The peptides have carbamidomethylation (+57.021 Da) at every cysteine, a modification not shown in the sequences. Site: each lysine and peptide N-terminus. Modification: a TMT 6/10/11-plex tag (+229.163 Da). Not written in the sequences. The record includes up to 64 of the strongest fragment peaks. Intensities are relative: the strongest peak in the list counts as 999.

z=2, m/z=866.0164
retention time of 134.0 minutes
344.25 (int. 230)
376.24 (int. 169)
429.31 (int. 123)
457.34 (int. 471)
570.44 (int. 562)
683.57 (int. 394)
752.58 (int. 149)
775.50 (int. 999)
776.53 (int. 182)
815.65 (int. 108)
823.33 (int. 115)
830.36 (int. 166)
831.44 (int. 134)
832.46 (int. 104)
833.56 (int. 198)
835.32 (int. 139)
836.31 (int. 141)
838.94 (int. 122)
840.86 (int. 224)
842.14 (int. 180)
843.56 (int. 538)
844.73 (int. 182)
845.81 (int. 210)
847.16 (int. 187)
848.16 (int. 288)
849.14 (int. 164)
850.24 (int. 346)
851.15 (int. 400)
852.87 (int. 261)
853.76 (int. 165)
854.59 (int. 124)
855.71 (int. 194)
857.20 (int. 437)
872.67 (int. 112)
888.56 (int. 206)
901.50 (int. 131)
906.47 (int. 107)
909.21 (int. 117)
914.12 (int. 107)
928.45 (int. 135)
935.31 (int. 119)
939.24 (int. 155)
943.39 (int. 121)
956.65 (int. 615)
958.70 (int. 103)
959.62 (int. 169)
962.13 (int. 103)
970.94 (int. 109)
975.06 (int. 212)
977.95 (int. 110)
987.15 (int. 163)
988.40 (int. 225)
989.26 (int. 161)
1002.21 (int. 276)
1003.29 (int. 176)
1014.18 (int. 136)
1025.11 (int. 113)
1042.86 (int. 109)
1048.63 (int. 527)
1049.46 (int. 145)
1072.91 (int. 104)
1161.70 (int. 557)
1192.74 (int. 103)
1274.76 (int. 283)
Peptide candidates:
1) NIIICLPTGSGK: firm, 99%
Modifications: only the fixed ones | Calculated mass: 1730.0166 Da | Precursor mass error: +0.9 ppm | Explained intensity: 47% | Species: Homo sapiens | Precursor neutral mass: 1730.018 Da | Residues whose order the peaks leave open: P7-G11
Ion assignments: [(344.25, "b1"), (376.24, "y1"), (429.31, "a2"), (457.34, "b2"), (570.44, "b3"), (683.57, "b4"), (775.50, "y6"), (776.53, "y6 iso1"), (843.56, "b5"), (844.73, "b5 iso1"), (857.20, "prec-H2O^2"), (888.56, "y7"), (956.65, "b6"), (1048.63, "y8"), (1049.46, "y8 iso1"), (1161.70, "y9"), (1274.76, "y10")]

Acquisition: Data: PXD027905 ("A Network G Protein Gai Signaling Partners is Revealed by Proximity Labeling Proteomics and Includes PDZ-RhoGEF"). Organism(s): Homo sapiens. Protease for the digest: trypsin. Instrument and fragmentation method: Orbitrap Fusion, CID. Fragment m/z values are accurate only to about 0.5.